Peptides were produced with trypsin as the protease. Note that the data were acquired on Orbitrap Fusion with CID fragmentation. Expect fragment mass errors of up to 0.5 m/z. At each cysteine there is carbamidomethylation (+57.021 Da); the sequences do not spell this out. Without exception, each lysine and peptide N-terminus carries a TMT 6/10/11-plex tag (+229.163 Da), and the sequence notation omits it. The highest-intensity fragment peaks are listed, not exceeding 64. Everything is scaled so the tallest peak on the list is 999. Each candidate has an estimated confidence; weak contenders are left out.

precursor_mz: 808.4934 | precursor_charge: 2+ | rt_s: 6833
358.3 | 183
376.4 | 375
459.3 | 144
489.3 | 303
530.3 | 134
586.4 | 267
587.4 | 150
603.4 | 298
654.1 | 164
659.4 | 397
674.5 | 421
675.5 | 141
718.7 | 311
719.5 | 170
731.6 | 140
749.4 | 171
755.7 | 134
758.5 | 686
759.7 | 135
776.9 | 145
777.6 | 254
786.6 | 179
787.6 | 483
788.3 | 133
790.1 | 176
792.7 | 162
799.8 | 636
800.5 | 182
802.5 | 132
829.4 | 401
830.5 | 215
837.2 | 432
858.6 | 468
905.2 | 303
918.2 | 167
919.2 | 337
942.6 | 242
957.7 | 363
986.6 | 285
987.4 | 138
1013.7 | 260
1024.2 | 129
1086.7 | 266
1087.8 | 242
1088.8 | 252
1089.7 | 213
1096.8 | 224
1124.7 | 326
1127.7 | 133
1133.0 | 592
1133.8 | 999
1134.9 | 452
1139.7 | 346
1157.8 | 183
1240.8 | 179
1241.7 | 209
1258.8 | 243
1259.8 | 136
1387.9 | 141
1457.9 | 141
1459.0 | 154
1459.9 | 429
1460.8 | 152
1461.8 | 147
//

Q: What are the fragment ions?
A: 376.4 y1 +K; 489.3 y2 +L; 603.4 y3 +N; 674.5 y4 +A; 787.6 y5 +L; 858.6 y6 +A; 957.7 y7 +V; 1086.7 y8 +E; 1157.8 y9 +A; 1258.8 y10 +T; 358.3 b1 +Q; 459.3 b2 +T; 530.3 b3 +A; 659.4 b4 +E; 758.5 b5 +V; 829.4 b6 +A; 942.6 b7 +L; 1013.7 b8 +A; 1127.7 b9 +N; 1240.8 b10 +L; 586.4 y3-NH3; 799.8 precursor-H2O^2; 675.5 y4 M+1; 759.7 b5 M+1; 830.5 b6 M+1; 1259.8 y10 M+1

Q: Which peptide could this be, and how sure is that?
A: QTAEVALANLK [high]

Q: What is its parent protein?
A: Protein bicaudal D homolog 1 (BICD1, Q96G01), residues 700 to 710; the same sequence is also encoded elsewhere (other genes: 1).

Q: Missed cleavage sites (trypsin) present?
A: No site was missed.